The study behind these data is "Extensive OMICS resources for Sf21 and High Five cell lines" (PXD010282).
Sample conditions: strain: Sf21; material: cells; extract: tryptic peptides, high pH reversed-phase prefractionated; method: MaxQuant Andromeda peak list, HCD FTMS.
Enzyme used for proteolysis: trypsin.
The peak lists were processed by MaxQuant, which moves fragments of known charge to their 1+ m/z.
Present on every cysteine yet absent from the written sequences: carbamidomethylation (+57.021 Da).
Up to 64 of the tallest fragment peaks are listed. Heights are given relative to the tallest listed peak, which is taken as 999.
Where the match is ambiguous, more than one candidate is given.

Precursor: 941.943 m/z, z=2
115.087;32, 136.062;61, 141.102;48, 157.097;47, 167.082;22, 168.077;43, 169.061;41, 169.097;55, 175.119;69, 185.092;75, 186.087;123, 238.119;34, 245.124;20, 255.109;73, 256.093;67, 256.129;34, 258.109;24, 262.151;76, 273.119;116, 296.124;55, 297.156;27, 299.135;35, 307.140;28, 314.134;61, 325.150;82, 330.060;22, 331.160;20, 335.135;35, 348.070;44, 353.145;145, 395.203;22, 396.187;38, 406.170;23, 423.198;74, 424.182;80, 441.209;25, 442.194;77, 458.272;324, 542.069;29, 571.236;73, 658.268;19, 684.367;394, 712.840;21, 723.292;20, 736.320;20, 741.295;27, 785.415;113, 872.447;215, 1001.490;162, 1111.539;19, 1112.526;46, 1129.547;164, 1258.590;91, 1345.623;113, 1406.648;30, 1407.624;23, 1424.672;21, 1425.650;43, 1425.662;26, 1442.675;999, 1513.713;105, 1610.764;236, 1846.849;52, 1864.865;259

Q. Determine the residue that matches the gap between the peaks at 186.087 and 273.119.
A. The spacing of 87.032 matches serine (S), whose residue mass is 87.032.

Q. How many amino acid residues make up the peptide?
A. Residue count: 18.

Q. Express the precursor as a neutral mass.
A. By the relation M = (m/z − 1.00728) × 2, M is 1881.871 Da.

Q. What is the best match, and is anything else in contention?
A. QGSPAPSEQESTPEPVSR
Estimated confidence: firm, 99%

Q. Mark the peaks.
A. 1442.675 (y13); 684.367 (y6); 458.272 (y4); 1610.764 (y15); 872.447 (y8); 1129.547 (y10); 1001.490 (y9); 353.145 (b4-NH3); 186.087 (b2); 273.119 (b3); 785.415 (y7); 1345.623 (y12); 1513.713 (y14); 1258.590 (y11); 424.182 (b5-NH3); 442.194 (int. PSEQ); 262.151 (y2); 185.092 (int. SP); 423.198 (b5-H2O); 571.236 (int. PSEQE); 255.109 (b3-H2O); 175.119 (y1); 256.093 (b3-NH3); 314.134 (int. PSE); 169.097 (int. PA); 296.124 (int. PSE-H2O); 141.102 (int. PA-CO); 157.097 (int. SP-CO); 1112.526 (y10-NH3); 1425.650 (y13-NH3); 168.077 (b2-H2O); 169.061 (b2-NH3); 238.119 (int. SPA-H2O); 256.129 (int. SPA); 441.209 (b5); 258.109 (int. EQ); 167.082 (int. SP-H2O); 1424.672 (y13-H2O); 712.840 (y13-H2O²⁺); 245.124 (a3); 736.320 (b8-H2O); 658.268 (int. PSEQES); 1111.539 (y10-H2O)

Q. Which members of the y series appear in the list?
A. y1, y2, y4, y6, y7, y8, y9, y10, y11, y12, y13, y14 and y15.

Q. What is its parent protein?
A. Dynactin subunit 1 (LOC126912239, A0A9R0E634, Spodoptera frugiperda), residues 571 to 588; it is shared, with other genes numbering 1.

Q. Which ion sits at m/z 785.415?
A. Ion y7 is the peak at m/z 785.415: the last 7 residues (TPEPVSR), charge 1+.